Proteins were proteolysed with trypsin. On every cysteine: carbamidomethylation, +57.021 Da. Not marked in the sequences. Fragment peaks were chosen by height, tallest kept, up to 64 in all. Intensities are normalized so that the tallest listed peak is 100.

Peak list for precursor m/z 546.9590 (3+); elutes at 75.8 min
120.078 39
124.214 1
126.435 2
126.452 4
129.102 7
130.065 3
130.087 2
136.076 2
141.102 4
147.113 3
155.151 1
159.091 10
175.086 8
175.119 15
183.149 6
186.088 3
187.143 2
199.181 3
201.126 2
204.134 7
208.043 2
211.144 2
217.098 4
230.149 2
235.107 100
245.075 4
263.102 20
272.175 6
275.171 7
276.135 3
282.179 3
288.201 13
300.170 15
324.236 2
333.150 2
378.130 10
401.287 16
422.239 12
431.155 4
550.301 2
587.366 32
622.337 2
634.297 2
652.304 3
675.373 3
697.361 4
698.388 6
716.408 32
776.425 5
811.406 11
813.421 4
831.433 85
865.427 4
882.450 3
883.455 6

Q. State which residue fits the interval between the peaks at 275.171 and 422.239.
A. The interval measures 147.068 and matches phenylalanine (F), residue mass 147.068.

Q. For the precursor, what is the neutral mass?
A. Computed: 1637.855 Da. Method: (m/z − 1.00728) × 3.

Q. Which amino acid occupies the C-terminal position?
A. Lysine [K].

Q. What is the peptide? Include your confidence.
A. IWIGSTVANFQFAGK - 99%

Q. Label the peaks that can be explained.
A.
* 120.08 = F immonium
* 129.10 = y1-H2O
* 130.09 = y1-NH3
* 147.11 = y1
* 159.09 = W immonium
* 204.13 = y2
* 272.18 = a2
* 275.17 = y3
* 276.14 = int(FAG)
* 300.17 = b2
* 422.24 = y4
* 550.30 = y5
* 697.36 = y6
* 811.41 = y7
* 865.43 = y8-NH3
* 882.45 = y8
Probable second peptide in the scan: DFDEWILR (2+), giving y1 175.12, b2 263.10, y2 288.20, b3 378.13, y3 401.29, y4 587.37, y5 716.41, y6 831.43